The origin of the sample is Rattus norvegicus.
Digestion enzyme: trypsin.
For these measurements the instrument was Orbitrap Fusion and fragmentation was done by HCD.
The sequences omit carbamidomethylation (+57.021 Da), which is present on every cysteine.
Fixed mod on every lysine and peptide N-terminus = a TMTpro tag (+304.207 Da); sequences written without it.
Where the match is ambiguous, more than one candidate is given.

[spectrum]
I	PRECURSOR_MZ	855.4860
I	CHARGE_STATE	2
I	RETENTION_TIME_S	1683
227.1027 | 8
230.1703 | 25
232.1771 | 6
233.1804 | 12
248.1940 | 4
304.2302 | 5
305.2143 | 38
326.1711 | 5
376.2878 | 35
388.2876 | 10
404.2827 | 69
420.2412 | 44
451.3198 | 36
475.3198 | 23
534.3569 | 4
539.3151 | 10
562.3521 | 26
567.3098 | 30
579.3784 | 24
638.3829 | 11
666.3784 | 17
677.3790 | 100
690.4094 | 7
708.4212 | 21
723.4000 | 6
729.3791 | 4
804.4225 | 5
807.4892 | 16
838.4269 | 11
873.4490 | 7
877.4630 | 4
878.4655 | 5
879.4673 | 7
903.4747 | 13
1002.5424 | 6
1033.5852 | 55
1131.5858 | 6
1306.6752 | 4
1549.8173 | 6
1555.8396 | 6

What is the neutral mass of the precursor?
It is 1708.957 Da, since (m/z − 1.00728) × 2 gives that value.

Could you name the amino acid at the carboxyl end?
K (lysine).

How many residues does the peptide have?
It contains 10 residues.

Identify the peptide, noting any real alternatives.
VASDPEVEQK
Estimated confidence: very strong, 99%
Lower-ranked matches: none found

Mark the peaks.
- 227.10: int PE
- 305.21: intact tag
- 326.17: int PEV
- 376.29: a1
- 404.28: b1
- 451.32: y1
- 475.32: b2
- 534.36: a3
- 562.35: b3
- 579.38: y2
- 677.38: b4
- 690.41: y3-H2O
- 708.42: y3
- 807.49: y4
- 903.47: b6
- 1002.54: b7
- 1033.59: y6
- 1131.59: b8
- 1306.68: y9

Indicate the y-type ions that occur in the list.
y1, y2, y3, y4, y6 and y9.

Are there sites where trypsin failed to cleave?
None present.